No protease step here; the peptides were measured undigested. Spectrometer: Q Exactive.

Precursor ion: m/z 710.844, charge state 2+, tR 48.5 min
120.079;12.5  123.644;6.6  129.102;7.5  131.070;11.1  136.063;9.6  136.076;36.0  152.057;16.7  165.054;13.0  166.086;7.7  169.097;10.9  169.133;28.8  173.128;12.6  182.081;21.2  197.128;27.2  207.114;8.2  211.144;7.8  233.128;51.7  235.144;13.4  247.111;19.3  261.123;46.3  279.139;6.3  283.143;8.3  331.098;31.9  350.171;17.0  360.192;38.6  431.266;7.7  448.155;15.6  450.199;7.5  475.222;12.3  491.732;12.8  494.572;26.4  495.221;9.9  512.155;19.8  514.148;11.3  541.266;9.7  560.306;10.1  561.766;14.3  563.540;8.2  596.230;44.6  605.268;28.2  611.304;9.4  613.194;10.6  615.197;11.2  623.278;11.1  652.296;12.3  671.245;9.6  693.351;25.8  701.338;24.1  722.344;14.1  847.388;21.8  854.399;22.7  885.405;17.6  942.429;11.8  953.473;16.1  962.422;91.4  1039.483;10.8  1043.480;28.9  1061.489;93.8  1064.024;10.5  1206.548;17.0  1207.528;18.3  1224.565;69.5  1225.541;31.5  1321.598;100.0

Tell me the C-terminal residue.
Y, that is, tyrosine.

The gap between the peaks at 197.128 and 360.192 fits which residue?
Here the gap is 163.064, a match for tyrosine (Y) with its residue mass of 163.063.

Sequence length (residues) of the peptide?
A total of 12 residues.

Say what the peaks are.
y1 +Y = 182.081, y5 = 605.268, y7 +LE = 847.388, y8 +D = 962.422, y9 +V = 1061.489, y11 +PY = 1321.598, b2 +VP = 197.128, b3 +Y = 360.192, b8 = 953.473, b9^2 +Q = 541.266, y4-18 = 450.199, y9-18 = 1043.480, y10-18 = 1206.548, y10-17 = 1207.528, y11-18^2 = 652.296, b11-18^2 = 611.304, a2 = 169.133, int PY-28 = 233.128, int PY = 261.123, int PYVD = 475.222, int DLEH = 495.221, imm(Y) = 136.076

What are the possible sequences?
VPYVDLEHQGTY (99%)

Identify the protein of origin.
Mucosa-associated lymphoid tissue lymphoma translocation protein 1 (MALT1, Q9UDY8), residues 277 to 288.